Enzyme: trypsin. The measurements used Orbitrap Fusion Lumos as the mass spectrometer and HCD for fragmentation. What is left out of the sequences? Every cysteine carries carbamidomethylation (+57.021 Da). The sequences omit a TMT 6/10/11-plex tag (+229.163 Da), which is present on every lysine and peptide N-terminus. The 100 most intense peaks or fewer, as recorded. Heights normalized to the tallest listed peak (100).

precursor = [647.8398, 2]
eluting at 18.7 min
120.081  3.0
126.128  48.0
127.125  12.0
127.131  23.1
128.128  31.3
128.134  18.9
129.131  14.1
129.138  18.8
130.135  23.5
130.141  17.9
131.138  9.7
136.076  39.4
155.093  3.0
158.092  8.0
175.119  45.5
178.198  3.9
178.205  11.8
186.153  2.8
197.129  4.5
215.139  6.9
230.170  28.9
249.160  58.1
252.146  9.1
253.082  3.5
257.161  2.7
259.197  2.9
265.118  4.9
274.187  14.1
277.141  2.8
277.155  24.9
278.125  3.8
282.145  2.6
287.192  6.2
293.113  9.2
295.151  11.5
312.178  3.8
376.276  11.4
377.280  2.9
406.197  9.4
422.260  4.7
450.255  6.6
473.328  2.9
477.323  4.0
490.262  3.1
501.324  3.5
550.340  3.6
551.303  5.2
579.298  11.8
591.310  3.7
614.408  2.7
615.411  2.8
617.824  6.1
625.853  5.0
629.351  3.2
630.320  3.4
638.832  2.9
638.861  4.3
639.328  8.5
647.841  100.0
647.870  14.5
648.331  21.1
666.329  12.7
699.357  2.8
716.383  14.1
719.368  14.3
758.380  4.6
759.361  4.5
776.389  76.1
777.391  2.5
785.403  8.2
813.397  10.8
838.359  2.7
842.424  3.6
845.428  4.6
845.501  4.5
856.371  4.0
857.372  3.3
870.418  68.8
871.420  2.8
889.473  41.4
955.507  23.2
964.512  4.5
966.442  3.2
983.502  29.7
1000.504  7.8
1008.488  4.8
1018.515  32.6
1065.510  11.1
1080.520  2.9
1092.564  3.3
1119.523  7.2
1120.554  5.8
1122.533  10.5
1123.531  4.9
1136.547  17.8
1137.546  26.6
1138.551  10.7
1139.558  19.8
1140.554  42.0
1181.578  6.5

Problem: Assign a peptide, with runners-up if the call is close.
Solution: {"GYESFGIHR": "firm"}

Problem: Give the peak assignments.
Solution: 120.081 -> immonium F, 126.128 -> reporter, 127.125 -> reporter, 127.131 -> reporter, 128.128 -> reporter, 128.134 -> reporter, 129.131 -> reporter, 129.138 -> reporter, 130.135 -> reporter, 130.141 -> reporter, 131.138 -> reporter, 136.076 -> immonium Y, 158.092 -> y1-17, 175.119 -> y1, 230.170 -> whole tag, 259.197 -> a1, 287.192 -> b1, 295.151 -> y2-17, 312.178 -> y2, 422.260 -> a2, 450.255 -> b2, 551.303 -> a3, 579.298 -> b3, 629.351 -> y5, 638.832 -> p-18^2+, 639.328 -> p-17^2+, 647.841 -> p^2+, 666.329 -> b4, 699.357 -> y6-17, 716.383 -> y6, 785.403 -> a5, 813.397 -> b5, 842.424 -> a6, 845.428 -> y7, 870.418 -> b6, 871.420 -> b6 13C, 955.507 -> a7, 983.502 -> b7, 1008.488 -> y8, 1092.564 -> a8, 1120.554 -> b8

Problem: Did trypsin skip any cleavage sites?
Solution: No missed sites.

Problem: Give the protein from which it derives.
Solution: 1,4-alpha-glucan-branching enzyme (Gbe1, Q9D6Y9), residues 72 to 80 (not unique: other genes encoding it, 2).

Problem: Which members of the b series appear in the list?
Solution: b1, b2, b3, b4, b5, b6, b7 and b8.